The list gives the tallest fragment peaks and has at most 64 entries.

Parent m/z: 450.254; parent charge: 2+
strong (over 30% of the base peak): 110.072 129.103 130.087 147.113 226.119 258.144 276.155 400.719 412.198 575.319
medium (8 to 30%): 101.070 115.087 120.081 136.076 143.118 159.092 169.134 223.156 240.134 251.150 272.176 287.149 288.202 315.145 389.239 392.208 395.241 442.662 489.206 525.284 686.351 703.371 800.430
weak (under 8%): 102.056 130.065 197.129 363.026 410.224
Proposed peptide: VPQWIEK
Probability: 0.99
Modified residues: none
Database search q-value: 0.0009
Precursor neutral mass: 898.493 Da
Ion assignments:
147.113  y1
276.155  y2
389.239  y3
575.319  y4
703.371  y5
800.430  y6
400.719  y6(2+)
197.129  b2
129.103  y1-H2O
130.087  y1-NH3
258.144  y2-H2O
686.351  y5-NH3
392.208  y6-NH3(2+)
169.134  a2
226.119  PQ internal
287.149  QW-CO internal
315.145  QW internal
412.198  PQW internal
525.284  PQWI internal
101.070  immonium Q
102.056  immonium E
159.092  immonium W

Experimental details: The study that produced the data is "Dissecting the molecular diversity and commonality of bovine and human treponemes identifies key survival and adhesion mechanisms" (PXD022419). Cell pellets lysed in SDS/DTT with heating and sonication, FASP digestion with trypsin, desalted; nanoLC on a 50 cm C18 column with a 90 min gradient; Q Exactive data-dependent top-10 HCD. The sample: material: cell pellet. Digest: trypsin. Mass spectrometer: Q Exactive.